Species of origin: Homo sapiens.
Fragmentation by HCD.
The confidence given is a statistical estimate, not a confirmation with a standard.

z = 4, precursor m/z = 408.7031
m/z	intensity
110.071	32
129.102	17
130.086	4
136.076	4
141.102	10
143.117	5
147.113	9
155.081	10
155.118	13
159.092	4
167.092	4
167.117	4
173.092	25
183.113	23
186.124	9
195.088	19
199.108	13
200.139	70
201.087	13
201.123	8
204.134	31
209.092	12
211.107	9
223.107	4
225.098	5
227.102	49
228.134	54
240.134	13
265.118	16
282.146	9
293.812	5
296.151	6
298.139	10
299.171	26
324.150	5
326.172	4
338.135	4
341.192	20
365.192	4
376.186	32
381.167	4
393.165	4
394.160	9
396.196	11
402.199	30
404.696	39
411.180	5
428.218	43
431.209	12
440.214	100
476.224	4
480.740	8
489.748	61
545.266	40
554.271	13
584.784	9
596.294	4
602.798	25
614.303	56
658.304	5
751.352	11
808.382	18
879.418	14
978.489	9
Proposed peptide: NLAEPEVAGHWSHGK - 99%
Modified residues: none | Molecular formula: C72H106N22O22 | Monoisotopic mass: 1630.7852 Da | Mass error: -1.2 ppm | Backbone bonds with an ion: 12 of 14 | Source protein: Kelch domain-containing protein 9 (KLHDC9, Q8NEP7) | Location: 213-227 | Species: Homo sapiens | Neutral mass: 1630.783 Da | Order not fixed by the main ion series: N1-L2, W11-S12
Peak labels:
110.071	32	H immonium
129.102	17	y1-18
130.086	4	y1-17
136.076	4	?
141.102	10	?
143.117	5	?
147.113	9	y1
155.081	10	?
155.118	13	?
159.092	4	W immonium
167.092	4	internal GH-28
167.117	4	?
173.092	25	internal AE-28
183.113	23	?
186.124	9	y2-18
195.088	19	internal GH
199.108	13	internal EP-28
200.139	70	a2
201.087	13	internal AE
201.123	8	?
204.134	31	y2
209.092	12	internal EP-18
211.107	9	b2-17
223.107	4	?
225.098	5	internal SH
227.102	49	internal EP
228.134	54	b2
240.134	13	?
265.118	16	?
282.146	9	b3-17
293.812	5	y8^3
296.151	6	?
298.139	10	internal AEP
299.171	26	b3
324.150	5	?
326.172	4	internal PEV
338.135	4	?
341.192	20	y3
365.192	4	internal VAGH
376.186	32	y6^2
381.167	4	internal GHW
393.165	4	internal HWS-18
394.160	9	?
396.196	11	?
402.199	30	y11^3
404.696	39	y7^2
411.180	5	internal HWS
428.218	43	b4
431.209	12	y8-18^2
440.214	100	y8^2
476.224	4	?
480.740	8	y9-18^2
489.748	61	y9^2
545.266	40	y10-18^2
554.271	13	y10^2
584.784	9	?
596.294	4	y5-18
602.798	25	?
614.303	56	y5
658.304	5	y12-18^2
751.352	11	?
808.382	18	y7
879.418	14	y8
978.489	9	y9